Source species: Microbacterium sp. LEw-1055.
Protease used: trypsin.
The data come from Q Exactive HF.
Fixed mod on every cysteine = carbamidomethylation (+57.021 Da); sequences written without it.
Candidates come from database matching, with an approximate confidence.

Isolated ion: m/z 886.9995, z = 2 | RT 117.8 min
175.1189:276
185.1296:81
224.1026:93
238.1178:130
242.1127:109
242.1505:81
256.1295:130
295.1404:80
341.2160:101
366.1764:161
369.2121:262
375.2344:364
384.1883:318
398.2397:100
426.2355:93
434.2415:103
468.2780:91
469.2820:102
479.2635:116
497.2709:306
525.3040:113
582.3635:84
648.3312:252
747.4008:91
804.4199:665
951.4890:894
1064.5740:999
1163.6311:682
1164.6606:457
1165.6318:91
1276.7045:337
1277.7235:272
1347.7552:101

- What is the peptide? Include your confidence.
  IAGPSALVIFGVTGDLSR - 99%

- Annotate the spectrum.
  175.1189: y1 | 375.2344: y3 | 648.3312: y6 | 747.4008: y7 | 804.4199: y8 | 951.4890: y9 | 1064.5740: y10 | 1163.6311: y11 | 1347.7552: y13 | 185.1296: b2 | 242.1505: b3 | 426.2355: b5 | 497.2709: b6 | 479.2635: b6-H2O | 398.2397: a5 | 224.1026: GPS-H2O internal | 238.1178: PSA-H2O internal | 242.1127: GPS internal | 256.1295: PSA internal | 369.2121: PSAL internal | 468.2780: PSALV internal

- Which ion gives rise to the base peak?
  The peak at m/z 1064.5740 is y10: the last 10 residues (IFGVTGDLSR), charge 1+.

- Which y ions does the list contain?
  y1, y3, y6, y7, y8, y9, y10, y11 and y13.

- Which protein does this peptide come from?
  Glucose-6-phosphate 1-dehydrogenase (zwf, A0A147EZU8, Microbacterium testaceum), residues 23 to 40; it is shared, with other genes numbering 2.